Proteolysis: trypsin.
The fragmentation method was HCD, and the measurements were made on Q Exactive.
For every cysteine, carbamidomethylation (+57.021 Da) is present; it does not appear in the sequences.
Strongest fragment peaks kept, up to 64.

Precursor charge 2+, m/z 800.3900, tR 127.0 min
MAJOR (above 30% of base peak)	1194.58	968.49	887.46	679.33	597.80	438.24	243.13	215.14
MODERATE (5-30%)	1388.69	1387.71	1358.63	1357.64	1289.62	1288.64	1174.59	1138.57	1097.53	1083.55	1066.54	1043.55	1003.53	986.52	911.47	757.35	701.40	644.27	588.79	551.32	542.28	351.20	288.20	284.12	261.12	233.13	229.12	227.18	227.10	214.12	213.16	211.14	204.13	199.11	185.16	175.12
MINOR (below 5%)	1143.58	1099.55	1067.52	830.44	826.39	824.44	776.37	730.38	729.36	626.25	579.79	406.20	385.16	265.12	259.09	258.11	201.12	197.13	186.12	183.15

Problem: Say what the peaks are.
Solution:
204.13 → y2 +GK
351.20 → y3 +F
438.24 → y4 +S
551.32 → y5 +I
824.44 → y7 +CL
911.47 → y8 +S
968.49 → y9 +G
1097.53 → y10 +E
1194.58 → y11 +P
597.80 → y11^2
1357.64 → y12 +Y
679.33 → y12^2
243.13 → b2 +LE
406.20 → b3 +Y
186.12 → y2-18
588.79 → y11-18^2
215.14 → a2
199.11 → int(PE-28)
201.12 → int(IS)
227.10 → int(PE)
227.18 → int(LI)
233.13 → int(YP-28)
261.12 → int(YP)
284.12 → int(PEG)
644.27 → int(PEGSCL)

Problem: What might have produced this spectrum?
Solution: LEYPEGSCLISFGK
Confidence in the match: near certain, 99%
Other candidates: none

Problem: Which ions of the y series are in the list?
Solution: y2, y3, y4, y5, y7, y8, y9, y10, y11 and y12.

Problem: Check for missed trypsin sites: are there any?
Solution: No missed sites.

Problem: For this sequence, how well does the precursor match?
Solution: Since the calculated m/z is 800.3898, the error works out to +0.3 ppm.